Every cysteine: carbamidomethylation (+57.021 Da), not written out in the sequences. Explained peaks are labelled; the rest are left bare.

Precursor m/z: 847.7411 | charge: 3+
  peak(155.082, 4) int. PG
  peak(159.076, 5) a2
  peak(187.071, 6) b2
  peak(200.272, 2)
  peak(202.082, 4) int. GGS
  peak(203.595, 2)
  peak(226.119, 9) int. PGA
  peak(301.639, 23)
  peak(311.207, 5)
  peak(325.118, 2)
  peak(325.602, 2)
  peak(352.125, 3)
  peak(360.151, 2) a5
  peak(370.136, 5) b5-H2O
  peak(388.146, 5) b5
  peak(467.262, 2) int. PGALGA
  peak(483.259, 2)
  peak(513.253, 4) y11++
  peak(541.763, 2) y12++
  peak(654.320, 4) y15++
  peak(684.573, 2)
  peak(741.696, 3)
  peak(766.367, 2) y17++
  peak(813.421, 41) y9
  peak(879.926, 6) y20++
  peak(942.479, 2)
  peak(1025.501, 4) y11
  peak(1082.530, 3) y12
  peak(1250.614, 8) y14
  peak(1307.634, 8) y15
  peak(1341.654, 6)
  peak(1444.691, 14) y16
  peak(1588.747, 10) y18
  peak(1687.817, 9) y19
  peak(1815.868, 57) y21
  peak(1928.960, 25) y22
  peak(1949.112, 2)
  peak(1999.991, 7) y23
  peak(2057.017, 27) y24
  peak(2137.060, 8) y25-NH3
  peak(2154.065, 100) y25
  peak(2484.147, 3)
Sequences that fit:
- GEGGSPGALGAVGSHGPAGPN[Deamidated]GPAGTTGPR	98%
Modified residues: deamidation on N21 | Calculated mass: 2540.2004 Da | Error: +0.4 ppm | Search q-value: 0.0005 | Residues whose order the peaks leave open: G1-E2, G3-S5, P17-A18, P20-N21, G22-R30

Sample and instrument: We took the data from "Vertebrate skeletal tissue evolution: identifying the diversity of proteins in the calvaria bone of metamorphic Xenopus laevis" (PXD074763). Source organism: Xenopus laevis. Conditions of this sample: material: calvaria bone (frontoparietal); time: stage NF60 (metamorphic tadpole). The protein sample was treated with trypsin for digestion. Instrument of acquisition: Q Exactive HF-X. The software merged each recognised isotope cluster into one peak at charge 1.